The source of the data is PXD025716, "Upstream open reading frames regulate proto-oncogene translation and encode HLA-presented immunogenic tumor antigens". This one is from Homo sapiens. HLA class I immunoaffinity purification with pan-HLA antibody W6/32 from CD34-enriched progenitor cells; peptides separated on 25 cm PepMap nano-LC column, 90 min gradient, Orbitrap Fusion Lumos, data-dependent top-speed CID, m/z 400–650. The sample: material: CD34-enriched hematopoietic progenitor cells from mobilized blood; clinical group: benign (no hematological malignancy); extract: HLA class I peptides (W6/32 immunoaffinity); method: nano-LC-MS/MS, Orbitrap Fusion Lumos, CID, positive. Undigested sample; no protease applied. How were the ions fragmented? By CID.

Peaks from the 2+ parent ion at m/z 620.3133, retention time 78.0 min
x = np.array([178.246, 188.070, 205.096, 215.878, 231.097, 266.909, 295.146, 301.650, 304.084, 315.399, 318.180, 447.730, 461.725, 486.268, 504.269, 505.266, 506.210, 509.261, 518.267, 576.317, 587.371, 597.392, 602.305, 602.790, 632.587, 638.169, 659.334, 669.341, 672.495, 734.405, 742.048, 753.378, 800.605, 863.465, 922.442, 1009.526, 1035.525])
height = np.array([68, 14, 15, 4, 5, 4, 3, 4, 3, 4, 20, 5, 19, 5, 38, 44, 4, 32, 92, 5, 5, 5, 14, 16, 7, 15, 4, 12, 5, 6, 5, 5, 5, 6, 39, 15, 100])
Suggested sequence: TEFQM[+15.9949]RLLW
Match probability: 99%
Monoisotopic mass: 1238.6118 Da; Precursor mass error: +0.2 ppm; Share of listed intensity explained: 60%; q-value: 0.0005; Measured neutral mass: 1238.612 Da; Residues whose order the peaks leave open: T1-E2, F3-Q4, M5-L7
Peak labels: 205.096 is y1, 231.097 is b2, 318.180 is y2, 461.725 is b7++, 505.266 is y7++, 509.261 is b8-H2O++, 518.267 is b8++, 734.405 is y5, 922.442 is b7, 1009.526 is y7, 1035.525 is b8